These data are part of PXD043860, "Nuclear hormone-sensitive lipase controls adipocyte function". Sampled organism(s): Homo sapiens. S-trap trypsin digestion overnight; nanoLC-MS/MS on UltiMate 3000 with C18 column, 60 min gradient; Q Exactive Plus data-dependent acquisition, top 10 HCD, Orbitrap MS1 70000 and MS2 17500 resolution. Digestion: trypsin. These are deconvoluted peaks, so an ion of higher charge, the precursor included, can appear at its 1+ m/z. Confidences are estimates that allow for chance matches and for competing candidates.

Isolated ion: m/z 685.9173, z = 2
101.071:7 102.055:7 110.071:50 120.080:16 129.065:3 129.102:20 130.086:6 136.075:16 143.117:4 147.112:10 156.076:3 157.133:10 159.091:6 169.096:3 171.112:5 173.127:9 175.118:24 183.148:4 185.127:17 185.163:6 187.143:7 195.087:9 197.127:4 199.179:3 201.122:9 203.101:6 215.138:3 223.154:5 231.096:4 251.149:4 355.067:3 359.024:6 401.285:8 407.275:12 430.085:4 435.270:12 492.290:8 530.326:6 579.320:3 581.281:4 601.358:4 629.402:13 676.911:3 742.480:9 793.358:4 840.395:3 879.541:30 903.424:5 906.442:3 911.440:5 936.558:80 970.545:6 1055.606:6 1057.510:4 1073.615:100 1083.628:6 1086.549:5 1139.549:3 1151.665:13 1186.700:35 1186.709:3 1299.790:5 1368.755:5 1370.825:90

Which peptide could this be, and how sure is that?
ALLHGHIVELLR
Match confidence: 99%

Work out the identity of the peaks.
imm E 102.055; imm H 110.071; a2 157.133; y1 175.118; b2 185.127; internal HG 195.087; internal LH-CO 223.154; internal LH 251.149; y3 401.285; a4 407.275; b4 435.270; b5 492.290; y4 530.326; y5 629.402; parent-H2O++ 676.911; y6 742.480; y7 879.541; y8 936.558; b9 970.545; y9-H2O 1055.606; y9 1073.615; b10 1083.628; y10 1186.709; y11 1299.790; parent 1370.825